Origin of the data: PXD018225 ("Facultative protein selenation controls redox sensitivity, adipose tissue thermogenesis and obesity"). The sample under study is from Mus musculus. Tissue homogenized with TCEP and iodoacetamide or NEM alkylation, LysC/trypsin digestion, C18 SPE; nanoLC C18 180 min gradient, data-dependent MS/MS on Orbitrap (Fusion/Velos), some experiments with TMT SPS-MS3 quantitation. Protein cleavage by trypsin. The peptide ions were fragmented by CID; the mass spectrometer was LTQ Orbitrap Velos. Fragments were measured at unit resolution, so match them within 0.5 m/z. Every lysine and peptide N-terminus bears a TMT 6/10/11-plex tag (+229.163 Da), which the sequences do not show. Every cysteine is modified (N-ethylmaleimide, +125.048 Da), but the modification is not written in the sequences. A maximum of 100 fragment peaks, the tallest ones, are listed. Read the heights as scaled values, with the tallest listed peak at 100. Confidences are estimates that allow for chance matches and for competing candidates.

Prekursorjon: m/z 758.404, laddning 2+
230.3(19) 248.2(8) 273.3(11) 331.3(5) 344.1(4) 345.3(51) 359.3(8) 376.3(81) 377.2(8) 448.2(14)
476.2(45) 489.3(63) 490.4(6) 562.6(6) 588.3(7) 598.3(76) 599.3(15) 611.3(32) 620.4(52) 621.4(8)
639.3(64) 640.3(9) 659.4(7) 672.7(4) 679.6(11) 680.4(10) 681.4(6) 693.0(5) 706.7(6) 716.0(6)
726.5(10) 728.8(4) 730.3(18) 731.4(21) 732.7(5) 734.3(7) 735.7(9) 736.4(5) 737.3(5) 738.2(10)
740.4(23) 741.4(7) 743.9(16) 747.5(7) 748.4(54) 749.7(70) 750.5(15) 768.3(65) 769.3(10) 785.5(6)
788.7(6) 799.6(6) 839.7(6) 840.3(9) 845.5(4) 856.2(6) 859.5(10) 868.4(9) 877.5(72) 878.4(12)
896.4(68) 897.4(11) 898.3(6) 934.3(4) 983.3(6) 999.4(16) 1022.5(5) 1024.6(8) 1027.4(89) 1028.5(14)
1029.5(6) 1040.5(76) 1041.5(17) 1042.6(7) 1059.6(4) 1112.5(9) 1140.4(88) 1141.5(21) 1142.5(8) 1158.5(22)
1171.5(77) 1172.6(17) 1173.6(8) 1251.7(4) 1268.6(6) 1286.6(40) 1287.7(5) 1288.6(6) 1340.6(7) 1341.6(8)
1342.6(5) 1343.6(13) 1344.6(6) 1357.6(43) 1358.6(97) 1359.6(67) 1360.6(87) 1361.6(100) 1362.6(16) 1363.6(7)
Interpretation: DMYEQMLK (confident, 99%)
Elemental formula: C61[13C]8H112N12[15N]2O19S2
Calculated monoisotopic mass: 1514.7879 Da
Backbone bonds with an ion: 7 of 7
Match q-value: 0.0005
Protein: Acetyl-CoA carboxylase 2 (Acacb, E9Q4Z2)
Position in protein: 2156-2163
Annotation: {"b1": 345.3, "y1-NH3": 359.3, "y1": 376.3, "y1 13C": 377.2, "a2": 448.2, "b2": 476.2, "y2": 489.3, "y2 13C": 490.4, "a3": 611.3, "y3": 620.4, "y3 13C": 621.4, "b3": 639.3, "b3 13C": 640.3, "y4-NH3": 731.4, "y4": 748.4, "p-H2O 2+": 749.7, "b4": 768.3, "b4 13C": 769.3, "y5-H2O": 859.5, "y5": 877.5, "b5": 896.4, "b5 13C": 897.4, "y6-H2O": 1022.5, "b6": 1027.4, "b6 13C": 1028.5, "y6": 1040.5, "y6 13C": 1041.5, "b7": 1140.4, "b7 13C": 1141.5, "y7": 1171.5, "y7 13C": 1172.6}